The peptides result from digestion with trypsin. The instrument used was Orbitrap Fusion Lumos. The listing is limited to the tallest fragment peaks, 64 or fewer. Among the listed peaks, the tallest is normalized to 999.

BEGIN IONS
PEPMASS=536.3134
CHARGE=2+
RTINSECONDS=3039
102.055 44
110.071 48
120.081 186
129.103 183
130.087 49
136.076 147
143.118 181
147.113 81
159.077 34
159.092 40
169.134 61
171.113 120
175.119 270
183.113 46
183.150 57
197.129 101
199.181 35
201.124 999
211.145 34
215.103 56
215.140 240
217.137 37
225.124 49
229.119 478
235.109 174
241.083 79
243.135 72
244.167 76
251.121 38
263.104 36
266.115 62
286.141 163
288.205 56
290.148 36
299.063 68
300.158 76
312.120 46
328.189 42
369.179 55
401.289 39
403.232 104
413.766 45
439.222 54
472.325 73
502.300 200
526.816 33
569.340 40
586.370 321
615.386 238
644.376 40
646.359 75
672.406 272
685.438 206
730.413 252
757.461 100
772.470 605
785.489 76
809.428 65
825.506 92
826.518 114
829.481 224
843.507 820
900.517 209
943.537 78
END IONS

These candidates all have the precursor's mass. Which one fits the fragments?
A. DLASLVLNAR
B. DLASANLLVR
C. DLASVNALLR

Answer C: DLASVNALLR. The b and y ion matches total 6 for A, 6 for B and 10 for C.

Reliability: very strong
Fragment matches:
* 159.077 = internal AS
* 175.119 = y1
* 201.124 = a2
* 229.119 = b2
* 288.205 = y2
* 300.158 = b3
* 369.179 = b4-H2O
* 401.289 = y3
* 472.325 = y4
* 569.340 = y5-NH3
* 586.370 = y5
* 685.438 = y6
* 772.470 = y7
* 843.507 = y8